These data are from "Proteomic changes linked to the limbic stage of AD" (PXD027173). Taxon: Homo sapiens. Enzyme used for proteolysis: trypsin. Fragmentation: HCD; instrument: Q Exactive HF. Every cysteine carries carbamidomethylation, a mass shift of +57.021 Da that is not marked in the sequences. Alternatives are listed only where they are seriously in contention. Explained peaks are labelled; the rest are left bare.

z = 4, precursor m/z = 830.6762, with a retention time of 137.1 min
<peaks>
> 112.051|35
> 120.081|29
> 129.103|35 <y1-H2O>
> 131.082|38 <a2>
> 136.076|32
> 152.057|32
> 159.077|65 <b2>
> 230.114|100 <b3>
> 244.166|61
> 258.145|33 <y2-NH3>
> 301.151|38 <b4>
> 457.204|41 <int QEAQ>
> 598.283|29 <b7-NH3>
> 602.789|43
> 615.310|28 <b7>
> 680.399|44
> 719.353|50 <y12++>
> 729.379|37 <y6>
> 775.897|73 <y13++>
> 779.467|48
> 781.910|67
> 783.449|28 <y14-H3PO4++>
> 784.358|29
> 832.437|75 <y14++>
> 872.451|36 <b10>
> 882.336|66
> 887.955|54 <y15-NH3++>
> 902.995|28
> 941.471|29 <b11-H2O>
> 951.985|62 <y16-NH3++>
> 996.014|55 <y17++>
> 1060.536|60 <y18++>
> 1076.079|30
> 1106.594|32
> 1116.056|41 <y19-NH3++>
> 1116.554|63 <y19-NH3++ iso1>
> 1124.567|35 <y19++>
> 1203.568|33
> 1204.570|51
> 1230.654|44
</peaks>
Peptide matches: {"SAAASNLSGLSLQEAQQILNVSKLS[Phospho]PEEVQK": "moderate", "SAAASNLSGLSLQEAQQILNVS[Phospho]KLSPEEVQK": "very low"}
Precursor neutral mass: 3318.676 Da